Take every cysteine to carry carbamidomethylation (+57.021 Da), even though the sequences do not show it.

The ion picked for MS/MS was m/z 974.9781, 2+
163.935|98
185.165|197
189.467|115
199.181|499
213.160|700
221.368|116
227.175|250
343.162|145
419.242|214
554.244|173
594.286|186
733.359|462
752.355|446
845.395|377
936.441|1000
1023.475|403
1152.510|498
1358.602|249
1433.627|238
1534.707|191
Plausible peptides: {"ILLDNDIESPSGTGFENK": "90%"}
PTMs: none
Monoisotopic mass: 1947.9426 Da
Backbone bonds with an ion: 6 of 17
Precursor neutral mass: 1947.942 Da
Residues whose order the peaks leave open: L3-I7, P10-S11, G12-T13, G14-K18
Annotation: 199.181: a2; 227.175: b2; 343.162: LDN internal; 594.286: y5; 752.355: y7; 936.441: y9; 1023.475: y10; 1152.510: y11

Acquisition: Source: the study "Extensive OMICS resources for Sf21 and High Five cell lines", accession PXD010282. Species in the dataset: Spodoptera frugiperda and Trichoplusia ni. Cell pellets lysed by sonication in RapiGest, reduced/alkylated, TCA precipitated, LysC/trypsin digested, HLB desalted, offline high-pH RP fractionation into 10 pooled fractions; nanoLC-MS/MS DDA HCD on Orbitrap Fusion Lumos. Recorded for this sample: strain: High Five; material: cells; extract: tryptic peptides, high pH reversed-phase prefractionated; method: MaxQuant Andromeda peak list, HCD FTMS. The proteins underwent trypsin digestion. Fragment m/z values are singly charged equivalents where a charge could be assigned, and as recorded otherwise.